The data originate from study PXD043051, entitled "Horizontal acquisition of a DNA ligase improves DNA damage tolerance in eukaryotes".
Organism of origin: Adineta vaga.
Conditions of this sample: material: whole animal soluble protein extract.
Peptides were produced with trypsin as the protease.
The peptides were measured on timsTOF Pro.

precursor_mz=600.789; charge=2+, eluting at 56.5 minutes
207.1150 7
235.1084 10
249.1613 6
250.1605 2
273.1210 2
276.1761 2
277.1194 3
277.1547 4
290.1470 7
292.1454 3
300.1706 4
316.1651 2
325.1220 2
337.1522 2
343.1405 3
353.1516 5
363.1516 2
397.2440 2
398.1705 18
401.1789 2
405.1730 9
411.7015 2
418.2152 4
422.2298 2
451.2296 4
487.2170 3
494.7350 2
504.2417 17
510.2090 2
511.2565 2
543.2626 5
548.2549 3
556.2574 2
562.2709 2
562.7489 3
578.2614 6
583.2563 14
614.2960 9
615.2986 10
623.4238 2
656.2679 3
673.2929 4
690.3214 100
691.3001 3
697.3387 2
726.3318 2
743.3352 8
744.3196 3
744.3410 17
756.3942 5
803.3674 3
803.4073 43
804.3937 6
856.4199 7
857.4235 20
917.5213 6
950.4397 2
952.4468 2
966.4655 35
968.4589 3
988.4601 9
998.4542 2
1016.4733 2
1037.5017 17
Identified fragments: y2 +DR (290.1470) | y3 +D (405.1730) | y4 +V (504.2417) | y5 +W (690.3214) | y6 +L (803.4073) | y7 +Y (966.4655) | y8 +A (1037.5017) | b2 +YA (235.1084) | b3 +Y (398.1705) | b4 +L (511.2565) | b5 +W (697.3387) | y2-17 (273.1210) | y4-17 (487.2170) | y5-17 (673.2929) | y5-17^2 (337.1522) | a2 (207.1150) | int YL-28 (249.1613) | int YL (277.1547) | int LW (300.1706)
Best match: YAYLWVDDR
Match confidence: high, 99%
Mods: none | Share of listed intensity explained: 59% | Cleavages seen: 7 of 8 | Measured neutral mass: 1199.563 Da | Stretches of unproven order: D8-R9
Probably mixed in: NPMLEYFER [z=2] - y3 (451.2296) | y4 (614.2960) | y5 (743.3352) | y6 (856.4199)